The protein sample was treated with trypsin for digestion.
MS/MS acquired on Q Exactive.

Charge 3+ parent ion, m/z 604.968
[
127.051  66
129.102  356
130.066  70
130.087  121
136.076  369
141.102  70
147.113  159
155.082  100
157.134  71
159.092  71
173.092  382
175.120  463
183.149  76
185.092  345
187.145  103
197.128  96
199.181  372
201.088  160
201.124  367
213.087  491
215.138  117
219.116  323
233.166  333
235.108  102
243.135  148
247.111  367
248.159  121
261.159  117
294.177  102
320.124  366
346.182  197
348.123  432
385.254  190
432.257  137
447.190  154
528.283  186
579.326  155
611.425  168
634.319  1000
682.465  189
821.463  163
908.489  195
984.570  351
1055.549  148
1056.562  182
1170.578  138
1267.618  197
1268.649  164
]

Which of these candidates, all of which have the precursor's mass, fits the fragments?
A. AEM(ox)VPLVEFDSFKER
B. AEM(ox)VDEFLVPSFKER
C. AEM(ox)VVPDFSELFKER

Best fit: C
Matched fragment ions of the b and y series: 6 for A, 6 for B and 13 for C.

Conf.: 0.99
Fragment assignments: 173.092 [a2]; 175.120 [y1]; 201.088 [b2]; 320.124 [a3]; 346.182 [int(M(ox)VV)]; 348.123 [b3]; 432.257 [y3]; 447.190 [b4]; 528.283 [y8^2]; 579.326 [y4]; 634.319 [y10^2]; 821.463 [y6]; 908.489 [y7]; 1055.549 [y8]; 1056.562 [y8+i]; 1170.578 [y9]; 1267.618 [y10]